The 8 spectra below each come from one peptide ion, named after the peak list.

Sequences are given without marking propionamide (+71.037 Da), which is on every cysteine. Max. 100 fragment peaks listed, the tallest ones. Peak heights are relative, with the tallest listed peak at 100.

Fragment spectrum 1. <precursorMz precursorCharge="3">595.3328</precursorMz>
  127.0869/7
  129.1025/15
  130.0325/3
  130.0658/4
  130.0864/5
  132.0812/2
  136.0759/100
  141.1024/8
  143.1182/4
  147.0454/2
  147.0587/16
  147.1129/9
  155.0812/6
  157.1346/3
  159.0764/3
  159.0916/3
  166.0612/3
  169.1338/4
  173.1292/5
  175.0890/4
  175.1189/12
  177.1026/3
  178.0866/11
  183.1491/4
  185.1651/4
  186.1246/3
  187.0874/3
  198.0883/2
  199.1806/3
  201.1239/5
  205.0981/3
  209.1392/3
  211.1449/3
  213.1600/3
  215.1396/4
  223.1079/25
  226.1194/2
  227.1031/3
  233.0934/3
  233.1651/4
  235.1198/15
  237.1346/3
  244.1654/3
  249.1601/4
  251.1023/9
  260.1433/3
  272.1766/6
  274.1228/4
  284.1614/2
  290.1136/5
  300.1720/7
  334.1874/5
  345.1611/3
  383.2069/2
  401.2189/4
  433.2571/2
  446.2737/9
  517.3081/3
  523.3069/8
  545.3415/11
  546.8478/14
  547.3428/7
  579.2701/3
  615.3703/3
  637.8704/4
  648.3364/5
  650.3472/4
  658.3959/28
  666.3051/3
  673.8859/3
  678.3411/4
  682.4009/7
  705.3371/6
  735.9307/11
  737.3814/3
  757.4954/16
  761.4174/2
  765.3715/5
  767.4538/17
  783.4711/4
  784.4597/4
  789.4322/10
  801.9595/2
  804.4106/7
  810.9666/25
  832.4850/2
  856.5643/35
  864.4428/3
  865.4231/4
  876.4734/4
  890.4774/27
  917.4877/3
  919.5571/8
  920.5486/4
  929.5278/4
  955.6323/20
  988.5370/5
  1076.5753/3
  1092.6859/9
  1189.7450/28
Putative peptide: YSGLCPHVVVLVATVR (prob. 0.99)
Error: -2.7 ppm | Cleavages seen: 11 of 15 | From protein: C-1-tetrahydrofolate synthase, cytoplasmic (MTHFD1, P11586) | Protein positions: 687-702 | Neutral mass: 1782.977 Da
Fragment annotation:
136.0759 → Y immonium
856.5643 → y8
1189.7450 → y11
810.9666 → y15²⁺
223.1079 → a2
955.6323 → y9
767.4538 → y14²⁺
757.4954 → y7
235.1198 → int PH
546.8478 → y10²⁺
175.1189 → y1
545.3415 → y5
446.2737 → y4
251.1023 → b2
1092.6859 → y10
682.4009 → y12²⁺
173.1292 → int TV-CO
201.1239 → int TV
334.1874 → int PHV
290.1136 → b3-H2O
185.1651 → int VL-CO
237.1346 → int HV
673.8859 → y12-NH3²⁺
233.0934 → b2-H2O
213.1600 → int VL
345.1611 → int GLC
209.1392 → int HV-CO
433.2571 → int PHVV
801.9595 → y15-H2O²⁺

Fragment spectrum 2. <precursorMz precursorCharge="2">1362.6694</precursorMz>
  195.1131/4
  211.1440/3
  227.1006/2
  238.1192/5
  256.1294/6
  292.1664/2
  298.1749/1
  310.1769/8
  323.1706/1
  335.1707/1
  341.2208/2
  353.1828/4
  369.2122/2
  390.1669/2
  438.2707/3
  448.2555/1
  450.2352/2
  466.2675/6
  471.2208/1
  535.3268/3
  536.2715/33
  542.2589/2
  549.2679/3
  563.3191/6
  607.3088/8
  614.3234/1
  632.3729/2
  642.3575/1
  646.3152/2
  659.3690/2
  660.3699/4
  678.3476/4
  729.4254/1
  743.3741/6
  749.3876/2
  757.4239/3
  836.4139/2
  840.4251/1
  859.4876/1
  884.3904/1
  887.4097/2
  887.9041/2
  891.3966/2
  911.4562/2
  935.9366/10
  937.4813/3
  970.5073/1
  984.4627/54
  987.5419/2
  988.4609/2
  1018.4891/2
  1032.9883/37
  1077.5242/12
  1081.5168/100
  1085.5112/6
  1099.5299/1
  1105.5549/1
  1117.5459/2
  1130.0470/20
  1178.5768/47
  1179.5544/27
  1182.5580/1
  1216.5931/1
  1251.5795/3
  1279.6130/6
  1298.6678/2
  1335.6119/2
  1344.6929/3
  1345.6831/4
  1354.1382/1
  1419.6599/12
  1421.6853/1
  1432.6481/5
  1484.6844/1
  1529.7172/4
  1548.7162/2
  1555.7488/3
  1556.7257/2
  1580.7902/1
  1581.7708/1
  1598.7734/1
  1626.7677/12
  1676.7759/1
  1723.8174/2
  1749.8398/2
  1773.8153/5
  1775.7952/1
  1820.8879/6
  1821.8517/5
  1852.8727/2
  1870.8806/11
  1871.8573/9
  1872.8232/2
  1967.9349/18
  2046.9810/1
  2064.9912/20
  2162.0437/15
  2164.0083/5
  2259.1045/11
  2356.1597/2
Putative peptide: ASPLPPPPPPPGAEPACPGSSAAAPEYK (prob. 0.99)
Error: -0.8 ppm | Cleavages seen: 19 of 27 | From protein: Putative RNA-binding protein 15B (RBM15B, Q8NDT2) | Protein positions: 112-139 | Neutral mass: 2723.324 Da
Fragment annotation:
1081.5168 → y22²⁺
984.4627 → y20²⁺
1178.5768 → y24²⁺
1032.9883 → y21²⁺
536.2715 → y4
2064.9912 → y21
1130.0470 → y23²⁺
1967.9349 → y20
2162.0437 → y22
1077.5242 → y11
1419.6599 → y14
1870.8806 → y19
2259.1045 → y23
935.9366 → y19²⁺
310.1769 → y2
607.3088 → y5
256.1294 → b3
466.2675 → b5
563.3191 → b6
1773.8153 → y18
238.1192 → b3-H2O
678.3476 → y6
195.1131 → int PP
660.3699 → b7
438.2707 → a5
211.1440 → int PL
549.2679 → int PPPGAE
535.3268 → a6
757.4239 → b8
1251.5795 → y12
1548.7162 → y15
390.1669 → int PEY
749.3876 → y7
2356.1597 → y24
292.1664 → y2-H2O
836.4139 → y8
341.2208 → a4
1852.8727 → y19-H2O
887.9041 → y18²⁺ 13C
887.4097 → y18²⁺
369.2122 → b4
1354.1382 → prec-NH3²⁺
323.1706 → int PPGA
1676.7759 → y17
298.1749 → int SPL
471.2208 → int PGSSAA
2046.9810 → b22
448.2555 → b5-H2O
642.3575 → b7-H2O

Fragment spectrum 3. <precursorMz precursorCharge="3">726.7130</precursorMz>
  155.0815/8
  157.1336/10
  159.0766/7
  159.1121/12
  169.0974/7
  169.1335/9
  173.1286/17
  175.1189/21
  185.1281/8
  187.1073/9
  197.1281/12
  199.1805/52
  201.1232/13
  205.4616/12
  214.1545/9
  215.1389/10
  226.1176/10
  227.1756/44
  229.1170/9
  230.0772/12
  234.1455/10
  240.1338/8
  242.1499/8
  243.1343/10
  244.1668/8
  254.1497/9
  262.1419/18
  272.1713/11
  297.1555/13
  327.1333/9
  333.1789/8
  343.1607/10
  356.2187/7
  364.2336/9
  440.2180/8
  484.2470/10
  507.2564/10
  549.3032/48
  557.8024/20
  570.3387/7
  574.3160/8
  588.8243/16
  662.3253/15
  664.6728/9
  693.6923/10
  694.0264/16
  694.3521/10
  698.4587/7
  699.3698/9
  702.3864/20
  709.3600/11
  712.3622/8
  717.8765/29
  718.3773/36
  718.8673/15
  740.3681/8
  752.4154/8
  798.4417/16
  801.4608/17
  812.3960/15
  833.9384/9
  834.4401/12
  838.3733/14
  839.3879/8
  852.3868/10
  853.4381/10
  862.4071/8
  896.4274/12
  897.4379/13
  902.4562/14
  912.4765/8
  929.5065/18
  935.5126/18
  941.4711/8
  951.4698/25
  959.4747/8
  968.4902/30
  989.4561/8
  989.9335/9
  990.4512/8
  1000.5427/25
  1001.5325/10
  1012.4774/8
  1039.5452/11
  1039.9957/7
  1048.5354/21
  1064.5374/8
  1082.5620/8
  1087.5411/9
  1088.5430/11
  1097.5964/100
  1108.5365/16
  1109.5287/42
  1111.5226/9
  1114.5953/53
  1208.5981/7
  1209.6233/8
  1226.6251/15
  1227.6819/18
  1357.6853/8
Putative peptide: VSSTHYYLLPERPPYLDK (prob. 0.90)
Error: +0.7 ppm | Cleavages seen: 9 of 17 | From protein: ERBB receptor feedback inhibitor 1 (ERRFI1, Q9UJM3) | Protein positions: 389-406 | Neutral mass: 2177.117 Da
Fragment annotation:
1114.5953 → y9
951.4698 → b8
557.8024 → y9²⁺
262.1419 → y2
1227.6819 → y10
694.0264 → y17³⁺ 13C
812.3960 → b14-NH3²⁺
838.3733 → b7
902.4562 → b15²⁺
834.4401 → y13²⁺ 13C
159.1121 → a2
693.6923 → y17³⁺
187.1073 → b2
833.9384 → y13²⁺
752.4154 → y12²⁺
1064.5374 → b9
169.0974 → b2-H2O

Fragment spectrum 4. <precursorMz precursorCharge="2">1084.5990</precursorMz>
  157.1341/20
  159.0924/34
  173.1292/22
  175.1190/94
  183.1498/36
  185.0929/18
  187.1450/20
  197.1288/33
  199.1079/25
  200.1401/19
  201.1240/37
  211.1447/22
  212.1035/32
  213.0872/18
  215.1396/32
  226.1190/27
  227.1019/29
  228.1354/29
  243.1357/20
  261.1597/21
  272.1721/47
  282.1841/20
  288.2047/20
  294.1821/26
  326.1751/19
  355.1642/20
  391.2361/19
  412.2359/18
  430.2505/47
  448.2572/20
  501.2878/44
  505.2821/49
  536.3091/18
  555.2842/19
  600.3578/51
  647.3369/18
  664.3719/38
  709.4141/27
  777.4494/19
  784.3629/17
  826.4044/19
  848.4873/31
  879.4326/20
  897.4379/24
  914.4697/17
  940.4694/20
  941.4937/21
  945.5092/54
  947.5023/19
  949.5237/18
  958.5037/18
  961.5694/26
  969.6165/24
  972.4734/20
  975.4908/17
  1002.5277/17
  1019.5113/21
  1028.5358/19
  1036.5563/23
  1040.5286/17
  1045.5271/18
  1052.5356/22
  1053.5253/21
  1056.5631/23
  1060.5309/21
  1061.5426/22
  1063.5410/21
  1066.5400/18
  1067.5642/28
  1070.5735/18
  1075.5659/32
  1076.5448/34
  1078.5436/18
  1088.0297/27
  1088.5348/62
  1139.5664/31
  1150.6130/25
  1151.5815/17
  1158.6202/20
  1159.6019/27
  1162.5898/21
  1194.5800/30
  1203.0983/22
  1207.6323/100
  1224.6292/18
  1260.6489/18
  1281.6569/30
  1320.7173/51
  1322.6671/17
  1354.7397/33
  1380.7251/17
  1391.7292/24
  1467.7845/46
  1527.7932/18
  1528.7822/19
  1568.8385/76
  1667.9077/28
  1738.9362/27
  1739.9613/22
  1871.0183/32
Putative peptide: GLKMAVTFIGNSTAIQELFK (prob. 0.99)
Error: +5.7 ppm | Cleavages seen: 13 of 19 | From protein: Tubulin beta chain (TUBB, P07437) | Protein positions: 360-379 | Neutral mass: 2167.183 Da
Fragment annotation:
1207.6323 → y11
1568.8385 → y14
1320.7173 → b13
600.3578 → b6
430.2505 → b4
1467.7845 → y13
501.2878 → b5
664.3719 → y5
848.4873 → y7
1667.9077 → y15
1738.9362 → y16
294.1821 → y2
961.5694 → b9
1150.6130 → y10
1391.7292 → b14
1036.5563 → y9
282.1841 → b3-NH3
777.4494 → y6
412.2359 → b4-H2O
536.3091 → y4
949.5237 → y8
647.3369 → y5-NH3
1002.5277 → b19-H2O²⁺

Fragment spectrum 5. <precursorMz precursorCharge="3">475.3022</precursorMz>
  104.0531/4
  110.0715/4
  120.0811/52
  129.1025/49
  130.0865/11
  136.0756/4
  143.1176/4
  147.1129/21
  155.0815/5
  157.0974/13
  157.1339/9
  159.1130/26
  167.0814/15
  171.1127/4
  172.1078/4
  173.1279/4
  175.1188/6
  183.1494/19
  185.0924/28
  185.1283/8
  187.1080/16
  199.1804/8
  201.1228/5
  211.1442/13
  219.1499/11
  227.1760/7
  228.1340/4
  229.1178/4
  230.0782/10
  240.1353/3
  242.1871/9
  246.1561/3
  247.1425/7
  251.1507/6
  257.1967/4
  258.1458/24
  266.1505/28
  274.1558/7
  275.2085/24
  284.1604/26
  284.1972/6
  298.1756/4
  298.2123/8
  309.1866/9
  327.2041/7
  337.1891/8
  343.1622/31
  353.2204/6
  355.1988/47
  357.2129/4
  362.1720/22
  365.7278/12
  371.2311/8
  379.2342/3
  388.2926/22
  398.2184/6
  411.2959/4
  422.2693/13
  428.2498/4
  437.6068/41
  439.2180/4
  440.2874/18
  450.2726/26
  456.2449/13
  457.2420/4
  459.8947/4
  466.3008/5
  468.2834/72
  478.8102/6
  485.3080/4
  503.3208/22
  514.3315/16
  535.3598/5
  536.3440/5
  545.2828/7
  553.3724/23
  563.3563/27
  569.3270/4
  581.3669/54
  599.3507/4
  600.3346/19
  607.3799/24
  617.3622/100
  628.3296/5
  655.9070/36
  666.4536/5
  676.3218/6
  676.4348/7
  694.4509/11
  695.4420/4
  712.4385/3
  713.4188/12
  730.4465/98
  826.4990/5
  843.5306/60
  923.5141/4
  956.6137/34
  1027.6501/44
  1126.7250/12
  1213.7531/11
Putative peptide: LPSVALLLNDLKK (prob. 0.99)
Error: +2.6 ppm | Cleavages seen: 12 of 12 | From protein: Protein ECT2 (ECT2, Q9H8V3) | Protein positions: 600-612 | Neutral mass: 1422.885 Da
Fragment annotation:
617.3622 → y5
730.4465 → y6
468.2834 → b5
843.5306 → y7
581.3669 → b6
129.1025 → y1-H2O
355.1988 → int PSVA
1027.6501 → y9
437.6068 → y12³⁺
655.9070 → y12²⁺
956.6137 → y8
343.1622 → int LND
266.1505 → int PSV-H2O
185.0924 → int PS
563.3563 → b6-H2O
450.2726 → b5-H2O
159.1130 → int SV-CO
284.1604 → int PSV
258.1458 → int SVA
607.3799 → y11²⁺
275.2085 → y2
553.3724 → a6
503.3208 → y4
388.2926 → y3
147.1129 → y1
600.3346 → y5-NH3
183.1494 → a2
440.2874 → a5
514.3315 → y9²⁺
187.1080 → int SV
167.0814 → int PS-H2O
422.2693 → y7²⁺
157.0974 → int PS-CO
211.1442 → b2
456.2449 → int LLND
713.4188 → y6-NH3
1126.7250 → y10
365.7278 → y6²⁺
694.4509 → b7
130.0865 → y1-NH3
1213.7531 → y11
230.0782 → int ND
242.1871 → int LK
309.1866 → y5²⁺
157.1339 → int AL-CO
185.1283 → int AL
371.2311 → int SVAL
199.1804 → int LL-CO
298.2123 → int ALL
227.1760 → int LL
676.4348 → b7-H2O
284.1972 → int VAL
478.8102 → y8²⁺
201.1228 → int DL-CO
666.4536 → a7
826.4990 → y7-NH3
411.2959 → int ALLL
599.3507 → y5-H2O
143.1176 → int VA-CO
357.2129 → y6-NH3²⁺
228.1340 → int LN
171.1127 → int VA
485.3080 → y4-H2O
257.1967 → y2-H2O
298.1756 → b3
229.1178 → int DL
240.1353 → int SVA-H2O
712.4385 → y6-H2O
379.2342 → b4-H2O

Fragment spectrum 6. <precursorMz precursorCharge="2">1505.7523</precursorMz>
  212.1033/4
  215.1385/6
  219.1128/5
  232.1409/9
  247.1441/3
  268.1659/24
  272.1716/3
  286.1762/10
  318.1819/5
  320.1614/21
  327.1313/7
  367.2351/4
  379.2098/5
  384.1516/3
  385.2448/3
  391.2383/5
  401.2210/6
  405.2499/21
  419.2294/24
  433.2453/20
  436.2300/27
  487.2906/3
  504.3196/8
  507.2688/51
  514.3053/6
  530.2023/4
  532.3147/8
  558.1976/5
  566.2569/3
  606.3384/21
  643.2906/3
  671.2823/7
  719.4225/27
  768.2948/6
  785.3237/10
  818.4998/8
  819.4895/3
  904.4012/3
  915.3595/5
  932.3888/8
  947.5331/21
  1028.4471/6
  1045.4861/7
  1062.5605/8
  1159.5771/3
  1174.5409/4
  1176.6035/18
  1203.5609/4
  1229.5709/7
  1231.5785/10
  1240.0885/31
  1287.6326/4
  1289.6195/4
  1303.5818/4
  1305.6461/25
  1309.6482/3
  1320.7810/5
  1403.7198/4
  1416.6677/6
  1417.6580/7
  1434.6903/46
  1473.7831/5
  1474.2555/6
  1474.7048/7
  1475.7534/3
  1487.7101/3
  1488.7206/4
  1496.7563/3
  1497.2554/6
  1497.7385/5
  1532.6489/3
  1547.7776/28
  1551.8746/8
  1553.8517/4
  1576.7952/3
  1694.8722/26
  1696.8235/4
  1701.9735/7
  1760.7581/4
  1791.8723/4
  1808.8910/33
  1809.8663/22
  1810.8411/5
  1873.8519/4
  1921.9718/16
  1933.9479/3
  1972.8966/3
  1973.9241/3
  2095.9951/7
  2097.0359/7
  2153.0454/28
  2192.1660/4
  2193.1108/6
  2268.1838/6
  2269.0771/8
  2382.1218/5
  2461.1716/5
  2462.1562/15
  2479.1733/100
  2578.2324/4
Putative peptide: ITAFVPNDGCLNFIEENDEVLVAGFGR (prob. 0.90)
Error: +11.9 ppm | Cleavages seen: 20 of 26 | From protein: Small ribosomal subunit protein uS12 (RPS23, P62266) | Protein positions: 81-107 | Neutral mass: 3009.490 Da
Fragment annotation:
2479.1733 → y22
507.2688 → y5
1434.6903 → y13
1808.8910 → y16
1240.0885 → y22²⁺
1547.7776 → y14
2153.0454 → y19
719.4225 → y7
436.2300 → y4
1305.6461 → y12
419.2294 → int TAFV
268.1659 → b3-H2O
320.1614 → int TAF
606.3384 → y6
947.5331 → y9
405.2499 → a4
433.2453 → b4
1176.6035 → y11
1921.9718 → y17
2462.1562 → y22-NH3
286.1762 → b3
1231.5785 → y22-NH3²⁺
232.1409 → y2
532.3147 → b5
504.3196 → a5
1062.5605 → y10
671.2823 → int PNDGCL
327.1313 → int PND
1417.6580 → y13-NH3
1416.6677 → y13-H2O
514.3053 → b5-H2O
215.1385 → b2
558.1976 → int PNDGC
219.1128 → int AF
2461.1716 → y22-H2O
318.1819 → int AFV
2382.1218 → y21
379.2098 → y3
1289.6195 → y23²⁺
1791.8723 → y16-NH3
2578.2324 → y23
212.1033 → int PN
1287.6326 → y12-H2O
1159.5771 → y11-NH3
247.1441 → int FV
384.1516 → int PNDG
1576.7952 → b14

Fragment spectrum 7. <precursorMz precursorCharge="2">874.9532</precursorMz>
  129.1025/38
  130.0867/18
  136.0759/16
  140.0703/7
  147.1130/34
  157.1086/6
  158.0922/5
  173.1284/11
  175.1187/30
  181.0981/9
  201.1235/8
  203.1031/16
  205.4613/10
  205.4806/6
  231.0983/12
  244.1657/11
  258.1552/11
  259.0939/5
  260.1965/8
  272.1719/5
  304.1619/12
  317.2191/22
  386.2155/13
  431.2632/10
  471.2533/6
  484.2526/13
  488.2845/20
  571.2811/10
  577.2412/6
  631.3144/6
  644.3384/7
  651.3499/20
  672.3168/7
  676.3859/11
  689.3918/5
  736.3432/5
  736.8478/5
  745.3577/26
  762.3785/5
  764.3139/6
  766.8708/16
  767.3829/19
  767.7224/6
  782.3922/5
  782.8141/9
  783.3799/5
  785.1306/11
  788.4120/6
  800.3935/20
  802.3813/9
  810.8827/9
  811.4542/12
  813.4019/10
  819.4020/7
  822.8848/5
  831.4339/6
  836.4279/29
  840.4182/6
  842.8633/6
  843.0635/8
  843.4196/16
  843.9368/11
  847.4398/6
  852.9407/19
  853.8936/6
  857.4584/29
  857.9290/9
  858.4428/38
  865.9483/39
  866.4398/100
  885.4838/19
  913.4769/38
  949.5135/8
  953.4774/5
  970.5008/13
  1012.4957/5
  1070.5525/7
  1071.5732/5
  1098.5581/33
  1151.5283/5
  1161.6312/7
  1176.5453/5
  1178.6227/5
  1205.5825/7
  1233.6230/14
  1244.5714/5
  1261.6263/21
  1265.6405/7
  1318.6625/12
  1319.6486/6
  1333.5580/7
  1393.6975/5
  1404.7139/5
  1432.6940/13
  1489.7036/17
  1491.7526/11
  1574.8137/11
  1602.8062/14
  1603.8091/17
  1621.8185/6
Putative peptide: RTPESTQIGQYGNGLK (prob. 0.99)
Error: +3.7 ppm | Cleavages seen: 12 of 15 | From protein: ATPase MORC2 (MORC2, Q9Y6X9) | Protein positions: 90-105 | Neutral mass: 1747.892 Da
Fragment annotation:
866.4398 → prec-NH3²⁺
865.9483 → prec-H2O²⁺
913.4769 → b8
129.1025 → y1-H2O
147.1130 → y1
1098.5581 → b10
836.4279 → y8
745.3577 → b14²⁺
317.2191 → y3
1261.6263 → b11
651.3499 → y6
800.3935 → b7
488.2845 → y5
885.4838 → a8
130.0867 → y1-NH3
1489.7036 → b14
1603.8091 → b15 13C
136.0759 → Y immonium
1233.6230 → a11
1602.8062 → b15
970.5008 → b9
484.2526 → b4
1432.6940 → b13
1491.7526 → y14
258.1552 → b2
571.2811 → b5
431.2632 → y4
260.1965 → y2
949.5135 → y9
819.4020 → y8-NH3
1265.6405 → y12
471.2533 → y5-NH3
631.3144 → b11²⁺
782.3922 → b7-H2O
762.3785 → y7-NH3
736.8478 → b14-NH3²⁺
953.4774 → b9-NH3
1178.6227 → y11
736.3432 → b14-H2O²⁺

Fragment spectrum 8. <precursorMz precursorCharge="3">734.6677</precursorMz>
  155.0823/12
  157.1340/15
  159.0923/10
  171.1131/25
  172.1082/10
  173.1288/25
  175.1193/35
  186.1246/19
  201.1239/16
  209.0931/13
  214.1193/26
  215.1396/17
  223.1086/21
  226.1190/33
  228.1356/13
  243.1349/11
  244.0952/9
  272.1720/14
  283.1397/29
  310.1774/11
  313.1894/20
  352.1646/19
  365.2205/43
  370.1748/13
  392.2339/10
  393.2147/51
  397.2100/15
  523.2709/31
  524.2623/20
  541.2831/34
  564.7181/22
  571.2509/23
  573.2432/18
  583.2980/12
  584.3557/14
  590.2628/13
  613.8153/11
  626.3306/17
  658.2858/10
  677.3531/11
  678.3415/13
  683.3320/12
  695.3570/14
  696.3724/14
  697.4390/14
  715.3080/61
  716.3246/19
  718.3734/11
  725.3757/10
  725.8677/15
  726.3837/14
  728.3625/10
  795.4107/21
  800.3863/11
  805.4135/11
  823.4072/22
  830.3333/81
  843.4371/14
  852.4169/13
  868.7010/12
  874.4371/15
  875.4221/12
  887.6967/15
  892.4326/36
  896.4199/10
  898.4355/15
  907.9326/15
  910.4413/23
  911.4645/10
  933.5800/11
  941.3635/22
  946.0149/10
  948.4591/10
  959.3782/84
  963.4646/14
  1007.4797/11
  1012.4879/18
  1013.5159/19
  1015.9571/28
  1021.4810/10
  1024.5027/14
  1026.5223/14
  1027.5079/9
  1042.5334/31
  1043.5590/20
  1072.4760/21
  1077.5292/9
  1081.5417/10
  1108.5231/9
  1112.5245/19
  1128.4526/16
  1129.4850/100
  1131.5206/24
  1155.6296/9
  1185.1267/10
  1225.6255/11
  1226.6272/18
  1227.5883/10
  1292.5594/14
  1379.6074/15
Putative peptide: QPAIMPGQSYGLEDGSCSYK (prob. 0.99)
Error: +2.0 ppm | Cleavages seen: 14 of 19 | From protein: Heterogeneous nuclear ribonucleoprotein L (HNRNPL, P14866) | Protein positions: 456-475 | Neutral mass: 2200.981 Da
Fragment annotation:
1129.4850 → y10
959.3782 → y8
830.3333 → y7
715.3080 → y6
393.2147 → b4-NH3
892.4326 → b9-H2O
541.2831 → b5
226.1190 → b2
523.2709 → b5-H2O
283.1397 → int PGQ
171.1131 → int GL
571.2509 → y4
910.4413 → b9
823.4072 → b8
941.3635 → y8-H2O
1072.4760 → y9
524.2623 → b5-NH3
1112.5245 → b11-H2O
215.1396 → int LE-CO
397.2100 → y3
695.3570 → b7
1292.5594 → y11
209.0931 → b2-NH3
678.3415 → b7-NH3
370.1748 → int PGQS
155.0823 → int PG
310.1774 → y2
677.3531 → b7-H2O
243.1349 → int LE
805.4135 → b8-H2O
1225.6255 → b12-H2O
658.2858 → y5
392.2339 → b4-H2O

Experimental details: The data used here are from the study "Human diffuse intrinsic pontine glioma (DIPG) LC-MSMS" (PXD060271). organism=Homo sapiens. Protein cleavage by trypsin. Spectra were acquired by HCD fragmentation; the instrument was Q Exactive HF.